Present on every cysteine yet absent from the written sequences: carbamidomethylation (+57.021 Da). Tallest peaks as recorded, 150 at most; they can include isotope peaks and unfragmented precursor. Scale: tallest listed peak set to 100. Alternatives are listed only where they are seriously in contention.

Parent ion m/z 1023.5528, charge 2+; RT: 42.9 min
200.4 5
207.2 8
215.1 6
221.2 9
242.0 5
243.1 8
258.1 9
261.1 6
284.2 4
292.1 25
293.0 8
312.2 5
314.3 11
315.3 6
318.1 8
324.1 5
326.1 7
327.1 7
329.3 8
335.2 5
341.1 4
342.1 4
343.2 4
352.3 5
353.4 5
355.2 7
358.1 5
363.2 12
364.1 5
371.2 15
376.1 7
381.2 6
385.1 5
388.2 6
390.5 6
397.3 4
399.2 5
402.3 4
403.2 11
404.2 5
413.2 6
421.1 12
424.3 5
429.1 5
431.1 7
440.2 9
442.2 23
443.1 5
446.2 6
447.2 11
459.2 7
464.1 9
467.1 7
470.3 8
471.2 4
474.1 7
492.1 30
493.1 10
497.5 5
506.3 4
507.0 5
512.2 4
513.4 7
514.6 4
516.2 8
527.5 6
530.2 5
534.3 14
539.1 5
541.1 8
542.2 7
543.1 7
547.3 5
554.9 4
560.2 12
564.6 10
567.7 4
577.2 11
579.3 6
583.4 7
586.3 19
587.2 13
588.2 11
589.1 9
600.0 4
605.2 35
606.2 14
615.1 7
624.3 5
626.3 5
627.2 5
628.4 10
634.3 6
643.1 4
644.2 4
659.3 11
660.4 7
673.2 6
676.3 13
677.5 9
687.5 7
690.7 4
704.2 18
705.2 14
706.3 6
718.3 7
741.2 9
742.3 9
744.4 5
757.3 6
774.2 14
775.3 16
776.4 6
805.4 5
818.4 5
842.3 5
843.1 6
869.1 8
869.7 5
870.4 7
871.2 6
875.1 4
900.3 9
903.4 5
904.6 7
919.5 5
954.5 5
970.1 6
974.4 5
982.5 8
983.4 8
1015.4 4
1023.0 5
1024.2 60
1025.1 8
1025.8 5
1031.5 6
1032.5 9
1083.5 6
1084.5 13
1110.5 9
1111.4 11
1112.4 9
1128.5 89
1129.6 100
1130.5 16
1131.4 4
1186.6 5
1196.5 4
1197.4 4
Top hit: AYGAELVLTPGAEGMK[Butyryl]GAIK
Estimated confidence: 90%
Modified residues: butyrylation on K16 | Chemical formula: C92H152N22O28S | Explained intensity: 28% | Cleavages seen: 12 of 19 | Species: Bacillus subtilis | Observed mass: 2045.091 Da
Ion assignments: 243.1 y2-17 | 292.1 b3 | 335.2 a4 | 363.2 b4 | 388.2 y4 | 464.1 a5 | 474.1 b5-18 | 492.1 b5 | 493.1 b5 M+1 | 516.2 y10^2 | 577.2 a6 | 586.3 y5 | 605.2 b6 | 606.2 b6 M+1 | 676.3 a7 | 704.2 b7 | 757.3 y7-17 | 774.2 y7 | 900.3 b9-18 | 903.4 y8 | 974.4 y9 | 1015.4 b10 | 1031.5 y10 | 1110.5 y11-18 | 1111.4 y11-17 | 1112.4 y11-17 M+1 | 1128.5 y11

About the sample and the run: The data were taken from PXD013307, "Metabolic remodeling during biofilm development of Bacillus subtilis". The material is from Bacillus subtilis subsp. subtilis NCIB 3610 = ATCC 6051 = DSM 10. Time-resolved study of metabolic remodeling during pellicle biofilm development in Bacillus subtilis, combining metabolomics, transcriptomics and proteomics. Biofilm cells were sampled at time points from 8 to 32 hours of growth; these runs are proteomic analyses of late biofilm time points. Sample details: strain: NCIB 3610; material: pellicle biofilm cells; time: 28 h. The digesting enzyme was trypsin. Fragmentation used: HCD. The fragment scans are low resolution (about ±0.5 m/z).